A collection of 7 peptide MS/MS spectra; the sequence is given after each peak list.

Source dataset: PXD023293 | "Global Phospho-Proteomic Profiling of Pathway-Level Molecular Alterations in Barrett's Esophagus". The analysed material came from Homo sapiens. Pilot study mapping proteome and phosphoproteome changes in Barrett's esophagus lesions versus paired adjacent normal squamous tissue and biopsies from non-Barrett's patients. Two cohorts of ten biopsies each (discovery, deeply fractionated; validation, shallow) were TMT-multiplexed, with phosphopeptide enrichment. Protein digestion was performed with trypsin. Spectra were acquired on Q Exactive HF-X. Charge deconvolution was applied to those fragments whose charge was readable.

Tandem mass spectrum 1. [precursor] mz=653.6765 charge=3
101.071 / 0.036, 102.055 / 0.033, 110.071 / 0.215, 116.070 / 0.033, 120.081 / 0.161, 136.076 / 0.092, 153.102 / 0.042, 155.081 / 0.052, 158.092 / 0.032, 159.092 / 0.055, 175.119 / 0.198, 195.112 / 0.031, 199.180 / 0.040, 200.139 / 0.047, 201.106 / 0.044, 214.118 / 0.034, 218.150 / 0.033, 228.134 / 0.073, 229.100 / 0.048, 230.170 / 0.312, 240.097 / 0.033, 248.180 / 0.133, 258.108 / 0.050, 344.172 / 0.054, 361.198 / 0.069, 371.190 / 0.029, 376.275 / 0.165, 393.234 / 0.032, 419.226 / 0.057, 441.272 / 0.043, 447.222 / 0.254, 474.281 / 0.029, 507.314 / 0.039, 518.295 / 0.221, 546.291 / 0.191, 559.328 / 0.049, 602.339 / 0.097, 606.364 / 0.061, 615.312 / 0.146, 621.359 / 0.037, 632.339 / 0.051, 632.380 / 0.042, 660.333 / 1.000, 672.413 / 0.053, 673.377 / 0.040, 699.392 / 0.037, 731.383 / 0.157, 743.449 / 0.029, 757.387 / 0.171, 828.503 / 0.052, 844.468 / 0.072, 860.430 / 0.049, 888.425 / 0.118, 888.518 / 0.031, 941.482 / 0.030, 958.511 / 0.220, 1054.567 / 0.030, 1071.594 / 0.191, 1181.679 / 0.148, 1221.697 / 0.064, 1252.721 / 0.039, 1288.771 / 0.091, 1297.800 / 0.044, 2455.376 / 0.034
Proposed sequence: [TMT6plex]-GC[Carbamidomethyl]VNPMINIEQLWR [99%]
Calculated monoisotopic mass: 1958.0069 Da
Protein: Cleavage stimulation factor subunit 3 (CSTF3, Q12996)
Protein positions: 175-188
Protein's organism: Homo sapiens
What each peak is: [(660.33, "b4"), (230.17, "cleaved tag"), (447.22, "b2"), (518.30, "a3"), (958.51, "y7"), (175.12, "y1"), (546.29, "b3"), (1071.59, "y8"), (757.39, "b5"), (731.38, "y5"), (888.43, "b6"), (602.34, "y4"), (228.13, "internal-IN"), (844.47, "y6"), (361.20, "y2"), (419.23, "a2"), (159.09, "W immonium"), (344.17, "y2-NH3"), (632.34, "a4"), (258.11, "internal-EQ"), (860.43, "a6"), (229.10, "internal-PM"), (200.14, "internal-IN-CO"), (201.11, "internal-PM-CO"), (101.07, "Q immonium"), (214.12, "internal-VN"), (240.10, "internal-EQ-H2O"), (102.06, "E immonium"), (158.09, "y1-NH3"), (941.48, "y7-NH3"), (1054.57, "y8-NH3"), (371.19, "internal-IEQ"), (474.28, "y3")]

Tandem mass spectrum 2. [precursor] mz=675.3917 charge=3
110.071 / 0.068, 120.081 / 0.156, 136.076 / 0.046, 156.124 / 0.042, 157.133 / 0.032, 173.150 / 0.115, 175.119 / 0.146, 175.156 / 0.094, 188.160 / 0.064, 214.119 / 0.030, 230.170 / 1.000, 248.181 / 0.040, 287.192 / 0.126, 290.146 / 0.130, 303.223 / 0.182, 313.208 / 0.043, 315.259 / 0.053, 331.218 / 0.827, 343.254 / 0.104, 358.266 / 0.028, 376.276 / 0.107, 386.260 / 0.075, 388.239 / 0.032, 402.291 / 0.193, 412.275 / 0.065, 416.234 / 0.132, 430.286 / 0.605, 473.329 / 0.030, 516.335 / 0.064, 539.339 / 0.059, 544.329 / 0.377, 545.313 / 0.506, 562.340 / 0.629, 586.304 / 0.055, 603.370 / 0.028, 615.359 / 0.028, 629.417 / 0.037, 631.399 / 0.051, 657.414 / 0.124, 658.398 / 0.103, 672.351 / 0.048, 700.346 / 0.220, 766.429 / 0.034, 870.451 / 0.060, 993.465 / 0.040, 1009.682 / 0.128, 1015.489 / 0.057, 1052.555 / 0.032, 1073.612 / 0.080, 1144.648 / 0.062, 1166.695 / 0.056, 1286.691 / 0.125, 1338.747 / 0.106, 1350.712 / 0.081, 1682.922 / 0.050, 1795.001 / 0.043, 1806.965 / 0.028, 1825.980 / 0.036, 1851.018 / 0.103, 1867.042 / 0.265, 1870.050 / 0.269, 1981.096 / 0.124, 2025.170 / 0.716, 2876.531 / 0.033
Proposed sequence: [TMT6plex]-LNAEENDK[TMT6plex]LYK[TMT6plex] [90%]
Calculated monoisotopic mass: 2023.1558 Da
Protein: Nesprin-2 (SYNE2, Q8WXH0)
Protein positions: 3125-3135
Protein's organism: Homo sapiens
What each peak is: [(230.17, "cleaved tag"), (1009.68, "y4"), (376.28, "y1"), (343.25, "b1"), (539.34, "y2"), (1015.49, "b7"), (315.26, "a1"), (136.08, "Y immonium"), (358.27, "y1-H2O")]

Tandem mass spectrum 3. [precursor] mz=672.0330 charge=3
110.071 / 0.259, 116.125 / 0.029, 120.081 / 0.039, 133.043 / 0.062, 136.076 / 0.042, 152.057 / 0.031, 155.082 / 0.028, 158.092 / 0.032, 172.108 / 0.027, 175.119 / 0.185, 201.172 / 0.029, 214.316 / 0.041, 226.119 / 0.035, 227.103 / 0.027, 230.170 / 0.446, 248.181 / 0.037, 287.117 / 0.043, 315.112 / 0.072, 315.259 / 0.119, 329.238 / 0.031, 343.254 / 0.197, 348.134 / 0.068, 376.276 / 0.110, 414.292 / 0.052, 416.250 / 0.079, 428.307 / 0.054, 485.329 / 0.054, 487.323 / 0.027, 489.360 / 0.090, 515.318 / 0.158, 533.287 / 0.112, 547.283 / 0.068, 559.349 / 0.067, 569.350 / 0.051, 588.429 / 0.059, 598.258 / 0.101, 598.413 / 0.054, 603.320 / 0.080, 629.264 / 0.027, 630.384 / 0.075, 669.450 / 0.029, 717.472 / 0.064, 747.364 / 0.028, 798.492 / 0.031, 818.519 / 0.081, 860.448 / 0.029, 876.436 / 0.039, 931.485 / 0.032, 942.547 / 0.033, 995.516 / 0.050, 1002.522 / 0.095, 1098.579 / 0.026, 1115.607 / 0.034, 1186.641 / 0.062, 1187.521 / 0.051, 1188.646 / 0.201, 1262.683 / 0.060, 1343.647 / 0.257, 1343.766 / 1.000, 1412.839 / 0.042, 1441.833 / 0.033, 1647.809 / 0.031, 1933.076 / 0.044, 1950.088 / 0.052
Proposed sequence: [TMT6plex]-WVPQM[Oxidation]GDHTEVLK[TMT6plex] [99%]
Calculated monoisotopic mass: 2013.0759 Da
Protein: Hydroxymethylglutaryl-CoA lyase, mitochondrial (HMGCL, P35914)
Protein positions: 81-93
Protein's organism: Homo sapiens
What each peak is: [(230.17, "cleaved tag"), (110.07, "H immonium"), (515.32, "b2"), (376.28, "y1"), (489.36, "y2"), (818.52, "y5"), (416.25, "b1"), (717.47, "y4"), (588.43, "y3"), (995.52, "b7-CH4SO"), (487.32, "a2")]

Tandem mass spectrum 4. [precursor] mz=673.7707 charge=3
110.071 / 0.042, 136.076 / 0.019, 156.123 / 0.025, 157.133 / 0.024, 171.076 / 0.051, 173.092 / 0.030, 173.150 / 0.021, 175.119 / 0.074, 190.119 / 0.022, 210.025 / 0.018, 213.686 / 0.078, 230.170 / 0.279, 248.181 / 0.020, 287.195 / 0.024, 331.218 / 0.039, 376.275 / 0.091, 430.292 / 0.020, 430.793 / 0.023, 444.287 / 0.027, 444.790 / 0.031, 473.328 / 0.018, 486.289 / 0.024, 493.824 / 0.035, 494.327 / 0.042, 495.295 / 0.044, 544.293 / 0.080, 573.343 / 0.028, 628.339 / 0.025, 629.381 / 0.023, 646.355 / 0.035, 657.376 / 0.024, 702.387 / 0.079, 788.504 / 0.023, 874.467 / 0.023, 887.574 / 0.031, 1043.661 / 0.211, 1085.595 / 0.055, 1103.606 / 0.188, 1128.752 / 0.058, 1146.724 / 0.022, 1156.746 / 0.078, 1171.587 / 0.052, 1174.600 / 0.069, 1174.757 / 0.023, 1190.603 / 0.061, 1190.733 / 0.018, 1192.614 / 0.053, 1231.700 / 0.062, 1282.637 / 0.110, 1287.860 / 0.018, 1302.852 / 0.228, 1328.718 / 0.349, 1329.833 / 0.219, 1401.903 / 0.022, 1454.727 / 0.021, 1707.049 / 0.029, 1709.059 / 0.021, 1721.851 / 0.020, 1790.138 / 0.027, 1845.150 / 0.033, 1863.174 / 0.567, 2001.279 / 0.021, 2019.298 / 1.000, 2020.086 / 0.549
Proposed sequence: [TMT6plex]-LK[TMT6plex]TK[TMT6plex]ENLEK[TMT6plex] [90%]
Calculated monoisotopic mass: 2018.2911 Da
Protein: Caveolae-associated protein 1 (CAVIN1, Q6NZI2)
Protein positions: 257-265
Protein's organism: Homo sapiens
What each peak is: [(2019.30, "p"), (230.17, "cleaved tag"), (376.28, "y1"), (1401.90, "b6"), (1287.86, "b5")]

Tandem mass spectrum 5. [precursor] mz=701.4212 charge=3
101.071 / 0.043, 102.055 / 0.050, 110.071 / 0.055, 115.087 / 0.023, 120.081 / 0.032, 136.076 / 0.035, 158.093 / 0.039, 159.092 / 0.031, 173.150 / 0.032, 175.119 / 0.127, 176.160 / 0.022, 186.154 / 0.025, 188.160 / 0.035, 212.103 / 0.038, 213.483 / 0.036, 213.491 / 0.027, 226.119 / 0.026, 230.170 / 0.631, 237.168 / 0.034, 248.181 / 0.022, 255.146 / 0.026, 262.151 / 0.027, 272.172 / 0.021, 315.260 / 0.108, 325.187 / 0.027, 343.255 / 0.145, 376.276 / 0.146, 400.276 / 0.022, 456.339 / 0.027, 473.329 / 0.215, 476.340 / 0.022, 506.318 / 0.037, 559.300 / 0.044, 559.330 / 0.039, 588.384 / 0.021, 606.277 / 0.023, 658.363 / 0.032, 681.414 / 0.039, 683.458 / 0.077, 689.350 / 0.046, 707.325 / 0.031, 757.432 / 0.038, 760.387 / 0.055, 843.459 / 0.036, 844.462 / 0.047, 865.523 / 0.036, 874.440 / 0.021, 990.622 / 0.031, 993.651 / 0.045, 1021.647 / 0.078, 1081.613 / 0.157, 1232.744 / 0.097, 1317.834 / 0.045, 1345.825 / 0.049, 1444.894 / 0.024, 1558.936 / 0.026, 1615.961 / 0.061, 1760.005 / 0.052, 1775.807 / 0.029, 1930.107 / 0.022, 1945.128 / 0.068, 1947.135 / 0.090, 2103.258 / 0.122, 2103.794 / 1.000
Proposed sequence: [TMT6plex]-LYTGK[TMT6plex]PNLVNGLQAR [99%]
Calculated monoisotopic mass: 2101.2414 Da
Protein: Ergosterol biosynthetic protein 28 homolog (ERG28, Q9UKR5)
Protein positions: 37-51
Protein's organism: Homo sapiens
What each peak is: [(230.17, "cleaved tag"), (1081.61, "y10"), (343.26, "b1"), (175.12, "y1"), (315.26, "a1"), (1232.74, "b7"), (1021.65, "b5"), (1615.96, "b11"), (1760.01, "y14"), (1345.83, "b8"), (1317.83, "a8"), (993.65, "a5"), (101.07, "Q immonium"), (158.09, "y1-NH3"), (757.43, "y7"), (506.32, "b2"), (136.08, "Y immonium"), (658.36, "y6"), (325.19, "internal-PNL"), (1558.94, "b10"), (1444.89, "b9")]

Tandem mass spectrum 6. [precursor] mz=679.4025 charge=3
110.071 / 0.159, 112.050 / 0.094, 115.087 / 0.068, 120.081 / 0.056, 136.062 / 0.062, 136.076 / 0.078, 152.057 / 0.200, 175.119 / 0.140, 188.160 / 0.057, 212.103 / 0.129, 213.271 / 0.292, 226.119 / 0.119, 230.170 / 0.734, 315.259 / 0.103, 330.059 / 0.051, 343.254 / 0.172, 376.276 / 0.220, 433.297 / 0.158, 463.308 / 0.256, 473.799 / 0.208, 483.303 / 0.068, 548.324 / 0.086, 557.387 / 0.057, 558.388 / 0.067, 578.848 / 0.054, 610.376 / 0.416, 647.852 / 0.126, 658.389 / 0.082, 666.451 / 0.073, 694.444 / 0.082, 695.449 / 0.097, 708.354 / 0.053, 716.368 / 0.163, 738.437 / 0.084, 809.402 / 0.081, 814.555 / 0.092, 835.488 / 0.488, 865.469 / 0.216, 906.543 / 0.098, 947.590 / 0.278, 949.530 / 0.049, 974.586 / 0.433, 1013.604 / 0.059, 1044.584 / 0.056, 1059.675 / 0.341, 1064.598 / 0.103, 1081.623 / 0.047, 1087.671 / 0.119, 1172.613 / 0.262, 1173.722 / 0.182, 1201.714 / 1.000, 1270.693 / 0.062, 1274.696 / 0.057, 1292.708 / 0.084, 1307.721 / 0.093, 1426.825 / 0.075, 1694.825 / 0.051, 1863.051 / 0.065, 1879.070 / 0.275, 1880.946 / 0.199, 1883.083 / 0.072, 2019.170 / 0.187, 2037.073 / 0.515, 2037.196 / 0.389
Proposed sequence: [TMT6plex]-IK[TMT6plex]NC[Carbamidomethyl]LNPQFSK[TMT6plex] [99%]
Calculated monoisotopic mass: 2035.1857 Da
Protein: Copine-3 (CPNE3, O75131)
Protein positions: 51-61
Protein's organism: Homo sapiens
What each peak is: [(1201.71, "b6"), (230.17, "cleaved tag"), (835.49, "y5"), (974.59, "b4"), (610.38, "y3"), (1059.68, "a5"), (463.31, "y2"), (376.28, "y1"), (1173.72, "a6"), (343.25, "b1"), (1087.67, "b5"), (315.26, "a1"), (814.56, "b3"), (738.44, "y4"), (1426.83, "b8"), (120.08, "F immonium"), (949.53, "y6")]

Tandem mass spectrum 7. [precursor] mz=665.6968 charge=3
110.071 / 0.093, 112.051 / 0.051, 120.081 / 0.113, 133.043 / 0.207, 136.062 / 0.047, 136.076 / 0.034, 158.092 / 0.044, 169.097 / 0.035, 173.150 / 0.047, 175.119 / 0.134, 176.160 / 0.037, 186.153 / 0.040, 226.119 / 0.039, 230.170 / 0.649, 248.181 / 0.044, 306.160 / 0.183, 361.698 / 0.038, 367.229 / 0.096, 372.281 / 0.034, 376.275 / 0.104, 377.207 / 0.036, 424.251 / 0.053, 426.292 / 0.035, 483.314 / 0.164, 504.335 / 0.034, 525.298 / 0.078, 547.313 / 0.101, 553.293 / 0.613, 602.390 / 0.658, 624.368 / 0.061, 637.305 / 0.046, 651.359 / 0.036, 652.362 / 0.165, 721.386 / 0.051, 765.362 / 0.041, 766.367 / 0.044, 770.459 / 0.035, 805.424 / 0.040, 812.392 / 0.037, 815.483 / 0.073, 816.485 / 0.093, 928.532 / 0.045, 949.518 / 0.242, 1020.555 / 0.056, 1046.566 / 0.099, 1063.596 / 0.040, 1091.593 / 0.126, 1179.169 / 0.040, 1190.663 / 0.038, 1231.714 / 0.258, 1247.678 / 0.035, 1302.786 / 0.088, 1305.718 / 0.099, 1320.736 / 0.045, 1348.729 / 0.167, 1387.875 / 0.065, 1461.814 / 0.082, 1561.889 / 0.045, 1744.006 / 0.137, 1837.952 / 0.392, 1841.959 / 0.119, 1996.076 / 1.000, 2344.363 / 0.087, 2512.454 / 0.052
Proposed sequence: [TMT6plex]-SC[Carbamidomethyl]K[TMT6plex]DAAVGTLVEMR [99%]
Calculated monoisotopic mass: 1994.0695 Da
Protein: KN motif and ankyrin repeat domain-containing protein 1 (KANK1, Q14678)
Protein positions: 421-434
Protein's organism: Homo sapiens
What each peak is: [(230.17, "cleaved tag"), (949.52, "b4"), (133.04, "C(cam) immonium"), (306.16, "y2"), (1348.73, "b9"), (175.12, "y1"), (1091.59, "b6"), (1046.57, "y10"), (816.49, "b3-H2O"), (1461.81, "b10"), (1020.56, "b5"), (1320.74, "a9"), (158.09, "y1-NH3"), (1063.60, "a6"), (805.42, "y7"), (1190.66, "b7"), (1247.68, "b8")]